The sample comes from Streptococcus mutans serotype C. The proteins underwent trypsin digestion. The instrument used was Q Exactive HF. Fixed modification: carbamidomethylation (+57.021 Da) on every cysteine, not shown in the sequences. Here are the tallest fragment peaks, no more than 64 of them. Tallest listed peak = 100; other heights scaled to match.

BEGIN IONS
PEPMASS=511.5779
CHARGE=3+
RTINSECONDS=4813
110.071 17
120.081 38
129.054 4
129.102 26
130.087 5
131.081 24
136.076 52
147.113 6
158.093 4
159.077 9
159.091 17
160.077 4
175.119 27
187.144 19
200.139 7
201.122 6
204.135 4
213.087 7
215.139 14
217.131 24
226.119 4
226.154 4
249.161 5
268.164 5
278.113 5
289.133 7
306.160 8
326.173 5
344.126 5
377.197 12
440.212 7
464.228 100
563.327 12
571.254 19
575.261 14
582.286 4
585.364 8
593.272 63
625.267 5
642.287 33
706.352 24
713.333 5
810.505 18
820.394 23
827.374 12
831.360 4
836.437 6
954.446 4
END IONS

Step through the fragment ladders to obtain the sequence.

The precursor ion at m/z 511.5779 carries charge 3+, so its neutral mass is 1531.712 Da.

y series from the C-terminal end, starting value H2O + H+ (19.018):
y1 175.119: +156.101 = R
y2 306.160: +131.041 = M
y3 377.197: +71.037 = A
y4 464.228: +87.031 = S
y5 593.272: +129.044 = E
y6 706.352: +113.080 = L/I
y7 820.394: +114.042 = N
Intact peptide (MH+) less the final y ion: 712.33 = an unresolved gap

The b-ion series, read from the N-terminus, with a start of 1.007 (one proton):
b(n) 344.126: +343.119 = an unresolved gap
b(n) 571.254: +227.128 = possibly A + R, or L/I + N, or Q + V (order not shown)
b(n) 642.287: +71.033 = A
b(n) 713.333: +71.046 = A
b(n) 827.374: +114.041 = N

Result: [gap 343.119][gap 227.128]AANLESAMR, incomplete where a mass is shown. L = Leu or Ile.

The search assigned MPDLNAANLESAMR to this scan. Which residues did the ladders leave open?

- MPD: calculated 343.120, observed 343.119
- LN: calculated 227.127, observed 227.128
Calculated mass 1531.712 Da; observed 1531.712 Da.

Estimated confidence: confident
Interpreted peaks:
175.119 y1
306.160 y2
377.197 y3
464.228 y4
593.272 y5
706.352 y6
820.394 y7
344.126 b3
571.254 b5
642.287 b6
713.333 b7
827.374 b8
158.093 y1-NH3
289.133 y2-NH3
575.261 y5-H2O
625.267 b6-NH3
131.081 internal SA-CO
159.077 internal SA
213.087 internal PD
326.173 internal PDL
440.212 internal PDLN
582.286 internal PDLNAA